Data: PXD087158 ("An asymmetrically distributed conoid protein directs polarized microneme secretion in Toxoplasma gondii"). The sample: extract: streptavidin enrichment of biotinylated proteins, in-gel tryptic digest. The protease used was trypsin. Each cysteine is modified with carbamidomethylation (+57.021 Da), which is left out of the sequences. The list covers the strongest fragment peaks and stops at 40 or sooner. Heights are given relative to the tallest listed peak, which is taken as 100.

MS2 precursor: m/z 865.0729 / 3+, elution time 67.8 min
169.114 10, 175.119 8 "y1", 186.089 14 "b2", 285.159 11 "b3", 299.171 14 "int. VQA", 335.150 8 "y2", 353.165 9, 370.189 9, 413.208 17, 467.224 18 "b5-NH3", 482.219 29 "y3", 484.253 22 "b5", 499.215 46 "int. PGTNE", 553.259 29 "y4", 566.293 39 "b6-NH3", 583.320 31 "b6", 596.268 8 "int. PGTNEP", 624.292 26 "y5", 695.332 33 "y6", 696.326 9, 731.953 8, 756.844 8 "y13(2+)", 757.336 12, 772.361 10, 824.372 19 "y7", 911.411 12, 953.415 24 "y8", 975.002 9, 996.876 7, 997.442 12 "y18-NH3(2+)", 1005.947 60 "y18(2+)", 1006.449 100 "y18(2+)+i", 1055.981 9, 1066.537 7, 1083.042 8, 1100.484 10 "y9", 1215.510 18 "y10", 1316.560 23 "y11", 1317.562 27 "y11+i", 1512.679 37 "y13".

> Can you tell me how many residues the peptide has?
24 residues.

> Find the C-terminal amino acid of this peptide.
Arginine [R].

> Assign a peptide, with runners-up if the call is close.
  ANVQAVPGTNEPVTDFEEAAAFCR (99%)

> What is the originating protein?
pyruvate carboxylase (TGME49_284190, S8F846), residues 335 to 358.

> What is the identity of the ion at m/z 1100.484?
m/z 1100.484 corresponds to y9, i.e. the last 9 residues (FEEAAAFCR), charge 1+.

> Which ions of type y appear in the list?
y1, y2, y3, y4, y5, y6, y7, y8, y9, y10, y11, y13 and y18.